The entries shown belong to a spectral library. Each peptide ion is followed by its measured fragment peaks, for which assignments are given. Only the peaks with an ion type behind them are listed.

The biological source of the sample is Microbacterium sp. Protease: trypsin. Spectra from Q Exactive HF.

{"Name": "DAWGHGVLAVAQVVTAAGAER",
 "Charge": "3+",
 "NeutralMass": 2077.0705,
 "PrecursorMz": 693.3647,
 "masses": [143.118, 159.078, 159.092, 171.113, 175.119, 183.113, 200.103, 201.124, 242.149, 299.172, 432.223, 503.257, 567.229, 574.297, 624.257, 675.341, 723.325, 774.411, 836.412, 873.478, 907.440, 1001.544, 1006.516, 1077.550, 1205.604],
 "heights": [336, 67, 134, 351, 395, 75, 435, 124, 362, 184, 306, 383, 69, 370, 72, 930, 170, 999, 227, 272, 537, 131, 428, 235, 207],
 "ion": ["internal-AV-CO", "a2", "imm W", "internal-AV", "y1", "internal-VT-H2O", "internal-AQ", "internal-VT", "internal-AVA", "internal-VAQ", "y4", "y5", "b5", "y6", "b6", "y7", "b7", "y8", "b8", "y9", "b9", "y10", "b10", "b11", "b12"]}
Confidence: confident

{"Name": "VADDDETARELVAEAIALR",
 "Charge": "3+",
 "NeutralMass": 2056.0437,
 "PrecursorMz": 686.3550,
 "masses": [143.118, 158.092, 171.113, 173.092, 175.119, 187.071, 201.087, 231.062, 271.176, 272.124, 286.140, 288.202, 302.097, 342.213, 346.088, 359.240, 472.323, 543.362, 672.404, 706.915, 743.441, 771.435, 828.948, 842.510, 886.465, 943.976, 955.597, 979.493, 1084.643, 1102.461, 1187.554, 1215.555, 1314.614],
 "heights": [999, 26, 736, 54, 288, 47, 94, 26, 66, 52, 125, 51, 51, 52, 46, 188, 178, 410, 284, 61, 647, 75, 72, 289, 72, 328, 55, 237, 45, 179, 47, 170, 61],
 "ion": ["a2", "y1-NH3", "b2", "internal-TA", "y1", "internal-AD", "internal-AE", "internal-DD", "y2-NH3", "internal-AEA", "b3", "y2", "internal-ADD", "y3-NH3", "internal-DDD", "y3", "y4", "y5", "y6", "y13++", "y7", "y14++", "y15++", "y8", "y16++", "y17++", "y9", "y18++", "y10", "b10", "a11", "b11", "b12"]}
Confidence: confident

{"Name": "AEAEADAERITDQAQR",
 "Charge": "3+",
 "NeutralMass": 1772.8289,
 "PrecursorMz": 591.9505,
 "masses": [173.092, 175.120, 183.077, 201.087, 272.124, 502.275, 594.311, 617.295, 651.825, 687.340, 718.342, 787.378, 831.438],
 "heights": [987, 129, 62, 999, 171, 317, 23, 32, 23, 35, 60, 118, 56],
 "ion": ["a2", "y1", "b2-H2O", "b2", "b3", "y4", "y10++", "y5", "y11++", "y12++", "y6", "y14++", "y7"]}
Confidence: confident